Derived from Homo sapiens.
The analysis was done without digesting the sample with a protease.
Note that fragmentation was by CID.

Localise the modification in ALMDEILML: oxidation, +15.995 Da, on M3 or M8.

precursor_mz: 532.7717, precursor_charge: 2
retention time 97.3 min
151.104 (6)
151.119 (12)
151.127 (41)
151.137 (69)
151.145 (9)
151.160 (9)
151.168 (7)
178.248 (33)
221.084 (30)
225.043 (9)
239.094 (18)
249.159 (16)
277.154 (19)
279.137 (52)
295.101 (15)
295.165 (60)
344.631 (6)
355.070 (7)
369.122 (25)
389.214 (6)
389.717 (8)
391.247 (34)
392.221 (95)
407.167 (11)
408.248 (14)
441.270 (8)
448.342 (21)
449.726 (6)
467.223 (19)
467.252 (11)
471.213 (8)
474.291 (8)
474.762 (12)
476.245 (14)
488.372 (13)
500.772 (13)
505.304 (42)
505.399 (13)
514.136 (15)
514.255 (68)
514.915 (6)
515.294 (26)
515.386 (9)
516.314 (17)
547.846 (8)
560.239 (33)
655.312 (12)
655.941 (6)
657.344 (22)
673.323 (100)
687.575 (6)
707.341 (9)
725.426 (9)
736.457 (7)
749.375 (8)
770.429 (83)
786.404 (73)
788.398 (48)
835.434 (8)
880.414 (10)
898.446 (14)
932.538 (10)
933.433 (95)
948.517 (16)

The peptide is ALMDEILM[+15.9949]L, with the modification on M8. A fit to y3 at 392.221, b6 at 673.323 and b7 at 786.404 is obtained with M8 and not with M3.

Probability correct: 99%
Explained peaks: {"y2": 279.137, "y3": 392.221, "precursor-CH4SO 2+": 500.772, "y4": 505.304, "b5": 560.239, "b6-H2O": 655.312, "b6": 673.323, "y6": 749.375, "b7": 786.404, "y7": 880.414, "b8": 933.433}